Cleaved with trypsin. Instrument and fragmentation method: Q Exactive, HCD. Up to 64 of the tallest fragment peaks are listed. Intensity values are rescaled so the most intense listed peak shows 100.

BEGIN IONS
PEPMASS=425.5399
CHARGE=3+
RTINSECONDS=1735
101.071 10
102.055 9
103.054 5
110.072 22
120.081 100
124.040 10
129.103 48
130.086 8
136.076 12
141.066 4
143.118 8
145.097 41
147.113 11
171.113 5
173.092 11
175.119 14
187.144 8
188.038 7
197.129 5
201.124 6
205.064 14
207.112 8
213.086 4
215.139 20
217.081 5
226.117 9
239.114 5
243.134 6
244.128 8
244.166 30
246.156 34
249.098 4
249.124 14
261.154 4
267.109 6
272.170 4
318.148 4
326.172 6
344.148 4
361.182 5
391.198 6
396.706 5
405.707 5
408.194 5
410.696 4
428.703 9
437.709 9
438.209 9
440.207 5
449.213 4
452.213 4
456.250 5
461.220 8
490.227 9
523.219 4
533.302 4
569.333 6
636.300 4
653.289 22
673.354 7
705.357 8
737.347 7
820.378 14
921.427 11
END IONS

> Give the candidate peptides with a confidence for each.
{"TAVEHTIDM(+15.99)NK": 0.99}

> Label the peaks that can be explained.
- y1, 147.113
- y2, 261.154
- y3, 408.194
- y4, 523.219
- y5, 636.300
- y6, 737.347
- y7²⁺, 437.709
- b2, 173.092
- y1-H2O, 129.103
- y1-NH3, 130.086
- y2-NH3, 244.128
- y6-CH4SO, 673.354
- y7-CH4SO²⁺, 405.707
- y7-H2O²⁺, 428.703
- a2, 145.097
- a3, 244.166
- E immonium, 102.055
- H immonium, 110.072
- y7²⁺ iso1, 438.209

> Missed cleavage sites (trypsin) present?
It has none.